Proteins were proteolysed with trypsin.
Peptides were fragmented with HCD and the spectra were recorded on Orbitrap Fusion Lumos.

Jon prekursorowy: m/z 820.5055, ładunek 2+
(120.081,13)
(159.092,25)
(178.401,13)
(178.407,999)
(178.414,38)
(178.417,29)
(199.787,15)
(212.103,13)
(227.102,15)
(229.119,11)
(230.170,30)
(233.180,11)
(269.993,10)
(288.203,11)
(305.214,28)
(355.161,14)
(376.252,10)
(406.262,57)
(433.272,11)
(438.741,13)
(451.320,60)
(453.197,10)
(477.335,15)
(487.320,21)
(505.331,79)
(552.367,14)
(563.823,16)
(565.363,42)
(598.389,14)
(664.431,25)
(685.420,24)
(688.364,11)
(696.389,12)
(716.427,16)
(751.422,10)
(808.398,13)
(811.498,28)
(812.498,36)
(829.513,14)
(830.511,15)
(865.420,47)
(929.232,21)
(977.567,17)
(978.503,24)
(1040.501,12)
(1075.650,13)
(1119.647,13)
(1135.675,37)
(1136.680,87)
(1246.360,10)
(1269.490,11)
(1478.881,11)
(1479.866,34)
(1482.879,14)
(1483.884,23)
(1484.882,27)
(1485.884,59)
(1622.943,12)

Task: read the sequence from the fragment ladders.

The precursor m/z of 820.5055 at charge 2+ translates to a neutral mass of 1638.996 Da.

y ladder, starting at 19.018 for water plus a proton, read from the C-terminus:
y1 451.320: +432.302 = K(+304.21)
y2 565.363: +114.043 = N
y3 664.431: +99.068 = V
y4 811.498: +147.067 = F
y? 1135.675: +324.177 = a gap (residues unknown)
Gap from the last y ion to MH+: 504.33 = a gap that may be L/I + S, or T + V, after taking off the terminal +304.21 (this step gives no order)

b series, N-terminal residue first, counted from a proton (1.007):
b1 406.262: +405.255 = T with the terminal +304.21
b2 505.331: +99.069 = V
b4 716.427: +211.096 = a gap that may be N + P (this step gives no order)
b5 829.513: +113.086 = L/I
b7 1075.650: +246.137 = a gap that may be F + V (this step gives no order)
From the final b ion to the full peptide (MH+, water subtracted): 546.34 = a gap that may be K(+304.21) + N (this step gives no order)

That gives [+304.2071]-TV[211.096 Da]LFVNK[+304.2071]; these steps do not settle the rest. Mass does not tell L from I, so L stands for either.

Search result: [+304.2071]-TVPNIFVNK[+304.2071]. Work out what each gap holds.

211.096 = PN (calculated 211.096)
Whole peptide: calculated 1638.995 Da, measured 1638.996.

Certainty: 99%
What each peak is:
- 120.081: immonium F
- 305.214: tag ion
- 406.262: b(1)
- 451.320: y(1)
- 477.335: a(2)
- 487.320: b(2)-H2O
- 505.331: b(2)
- 565.363: y(2)
- 664.431: y(3)
- 716.427: b(4)
- 811.498: y(4)
- 829.513: b(5)
- 830.511: b(5)+i
- 1075.650: b(7)
- 1135.675: y(7)